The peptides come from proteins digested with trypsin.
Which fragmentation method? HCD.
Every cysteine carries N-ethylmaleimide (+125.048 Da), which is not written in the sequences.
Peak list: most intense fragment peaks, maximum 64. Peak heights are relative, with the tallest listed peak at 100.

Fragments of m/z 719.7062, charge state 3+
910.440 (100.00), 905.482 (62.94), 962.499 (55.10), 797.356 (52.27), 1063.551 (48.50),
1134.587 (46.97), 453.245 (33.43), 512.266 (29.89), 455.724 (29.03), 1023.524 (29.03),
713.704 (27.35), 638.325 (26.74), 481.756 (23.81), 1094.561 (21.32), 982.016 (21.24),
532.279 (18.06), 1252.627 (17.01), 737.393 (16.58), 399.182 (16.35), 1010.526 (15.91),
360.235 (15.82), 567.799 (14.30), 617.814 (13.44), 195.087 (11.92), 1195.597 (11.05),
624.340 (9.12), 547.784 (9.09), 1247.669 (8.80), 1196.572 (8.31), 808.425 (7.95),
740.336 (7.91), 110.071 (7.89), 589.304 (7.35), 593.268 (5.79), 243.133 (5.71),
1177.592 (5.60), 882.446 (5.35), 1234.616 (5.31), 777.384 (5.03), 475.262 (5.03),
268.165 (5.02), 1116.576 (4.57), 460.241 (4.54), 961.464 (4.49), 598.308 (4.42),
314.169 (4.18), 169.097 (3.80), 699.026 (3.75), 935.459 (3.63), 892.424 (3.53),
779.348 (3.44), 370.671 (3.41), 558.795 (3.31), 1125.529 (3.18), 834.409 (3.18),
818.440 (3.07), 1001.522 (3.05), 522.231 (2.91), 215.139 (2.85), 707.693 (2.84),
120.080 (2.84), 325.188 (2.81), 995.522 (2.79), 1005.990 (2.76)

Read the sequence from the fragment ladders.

Precursor (3+) at m/z 719.7062: neutral mass 2156.097 Da.

Here is the y series, read from the C-terminus and starting from water plus a proton (19.018):
y 360.235: +341.217 = an open gap
y 475.262: +115.027 = D
y 638.325: +163.063 = Y
y 737.393: +99.068 = V
y 808.425: +71.032 = A
y 905.482: +97.057 = P
y 962.499: +57.017 = G
y 1063.551: +101.052 = T
y 1134.587: +71.036 = A
y 1247.669: +113.082 = L/I
From the final y ion to the whole peptide (MH+): 909.44 = an open gap

b series, reading in from the N-terminus, initial value a proton (1.007):
b2 195.087: +194.080 = a gap that fits G + H (order open)
b 522.231: +327.144 = a gap that fits C(+125.05) + V (order open)
b 593.268: +71.037 = A
b 740.336: +147.068 = F
b 797.356: +57.020 = G
b 910.440: +113.084 = L/I
b 1023.524: +113.084 = L/I
b 1094.561: +71.037 = A
b 1252.627: +158.066 = a gap that fits A + S, or G + T (order open)

What the steps support is (194.080 Da)(327.144 Da)AFGLLATGPAVYD(341.217 Da); they leave the rest open. L = Leu or Ile.

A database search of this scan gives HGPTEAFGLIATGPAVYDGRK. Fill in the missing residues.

194.080: HG, 194.080 by calculation
327.144: PTE, 327.143 by calculation
341.217: GRK, 341.218 by calculation
The whole peptide comes to 2156.101 Da, against 2156.097 measured.

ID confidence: high
Fragment assignments:
m/z 110.071: imm. H
m/z 120.080: imm. F
m/z 169.097: int. PA
m/z 195.087: b2
m/z 268.165: int. PAV
m/z 325.188: int. GPAV
m/z 360.235: y3
m/z 370.671: b7^2
m/z 399.182: b8^2
m/z 453.245: y8^2
m/z 455.724: b9^2
m/z 475.262: y4
m/z 481.756: y9^2
m/z 512.266: b10^2
m/z 522.231: b5
m/z 532.279: y10^2
m/z 547.784: b11^2
m/z 558.795: y11-H2O^2
m/z 567.799: y11^2
m/z 589.304: b12-H2O^2
m/z 593.268: b6
m/z 598.308: b12^2
m/z 617.814: b13-H2O^2
m/z 624.340: y12^2
m/z 638.325: y5
m/z 713.704: p-H2O^3
m/z 737.393: y6
m/z 740.336: b7
m/z 779.348: b8-H2O
m/z 797.356: b8
m/z 808.425: y7
m/z 818.440: y16^2
m/z 882.446: a9
m/z 892.424: b9-H2O
m/z 905.482: y8
m/z 910.440: b9
m/z 962.499: y9
m/z 982.016: y19^2
m/z 995.522: a10
m/z 1001.522: y20-H2O^2
m/z 1010.526: y20^2
m/z 1023.524: b10
m/z 1063.551: y10
m/z 1094.561: b11
m/z 1116.576: y11-H2O
m/z 1134.587: y11
m/z 1177.592: b12-H2O
m/z 1234.616: b13-H2O
m/z 1247.669: y12
m/z 1252.627: b13